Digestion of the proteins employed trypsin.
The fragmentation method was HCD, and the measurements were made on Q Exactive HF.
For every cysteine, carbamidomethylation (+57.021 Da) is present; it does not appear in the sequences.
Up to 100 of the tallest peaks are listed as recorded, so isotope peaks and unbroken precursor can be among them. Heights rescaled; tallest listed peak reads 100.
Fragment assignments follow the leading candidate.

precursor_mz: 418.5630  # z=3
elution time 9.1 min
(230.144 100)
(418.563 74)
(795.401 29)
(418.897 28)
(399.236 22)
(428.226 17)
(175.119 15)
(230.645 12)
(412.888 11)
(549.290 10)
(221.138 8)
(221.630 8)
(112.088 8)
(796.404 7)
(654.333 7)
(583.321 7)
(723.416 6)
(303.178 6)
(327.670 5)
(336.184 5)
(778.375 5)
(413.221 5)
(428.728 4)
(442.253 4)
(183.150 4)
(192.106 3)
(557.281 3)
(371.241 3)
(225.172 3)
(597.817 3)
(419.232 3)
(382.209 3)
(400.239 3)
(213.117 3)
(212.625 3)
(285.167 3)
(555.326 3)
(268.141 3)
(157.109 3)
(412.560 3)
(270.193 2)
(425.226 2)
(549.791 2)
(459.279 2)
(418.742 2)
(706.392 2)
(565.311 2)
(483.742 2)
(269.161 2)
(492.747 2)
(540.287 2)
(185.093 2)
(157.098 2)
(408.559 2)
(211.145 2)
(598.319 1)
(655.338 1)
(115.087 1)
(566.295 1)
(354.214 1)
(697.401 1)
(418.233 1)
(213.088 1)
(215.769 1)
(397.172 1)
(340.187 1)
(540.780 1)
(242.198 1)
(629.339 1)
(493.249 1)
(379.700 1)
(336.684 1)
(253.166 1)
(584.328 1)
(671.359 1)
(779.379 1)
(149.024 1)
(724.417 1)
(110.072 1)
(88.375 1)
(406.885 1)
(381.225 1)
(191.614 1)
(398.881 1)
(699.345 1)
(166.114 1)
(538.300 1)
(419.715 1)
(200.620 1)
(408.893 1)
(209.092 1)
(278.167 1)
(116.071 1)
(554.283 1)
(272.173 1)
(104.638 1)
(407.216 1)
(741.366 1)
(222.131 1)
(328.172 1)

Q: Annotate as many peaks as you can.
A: Imm-R-NH3 at 112.088; internal PS-CO at 157.098; y1-H2O at 157.109; y2++ at 166.114; y1 at 175.119; internal PS at 185.093; internal PD at 213.088; y3-NH3++ at 221.630; y3-NH3++ isotope at 222.131; y3++ at 230.144; y3++ isotope at 230.645; a2 at 242.198; b2-NH3 at 253.166; b2 at 270.193; internal QR at 285.167; y5-NH3++ at 327.670; y5-NH3++ isotope at 328.172; y5++ at 336.184; y5++ isotope at 336.684; internal IEP at 340.187; a3 at 371.241; y6++ at 379.700; b3-H2O at 381.225; b3-NH3 at 382.209; internal PSPD at 397.172; b3 at 399.236; b3 isotope at 400.239; precursor-H2O+++ at 412.560; precursor-NH3+++ at 412.888; precursor-NH3+++ isotope at 413.221; precursor+++ at 418.563; precursor+++ isotope at 418.897; precursor+++ 2nd isotope at 419.232; y7++ at 428.226; y7++ isotope at 428.728; y3-NH3 at 442.253; y3 at 459.279; y8-H2O++ at 483.742; y8++ at 492.747; y8++ isotope at 493.249; b9++ at 540.287; y9-NH3++ at 540.780; y9++ at 549.290; y9++ isotope at 549.791; a5 at 555.326; y4-NH3 at 557.281; b5-H2O at 565.311; b5-NH3 at 566.295; b5 at 583.321; b5 isotope at 584.328; y5-NH3 at 654.333; y5-NH3 isotope at 655.338; y5 at 671.359; y6-NH3 at 741.366; b7-NH3 at 778.375; b7-NH3 isotope at 779.379; b7 at 795.401; b7 isotope at 796.404

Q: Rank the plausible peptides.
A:
1) RIEPSPDQRR, probability 99%

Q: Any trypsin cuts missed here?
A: 2 altogether: after R1 and R9.

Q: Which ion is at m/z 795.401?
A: mz=795.401; ion=b7; description=the first 7 residues (RIEPSPD), charge 1+

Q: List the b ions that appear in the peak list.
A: b2, b3, b5, b7 and b9.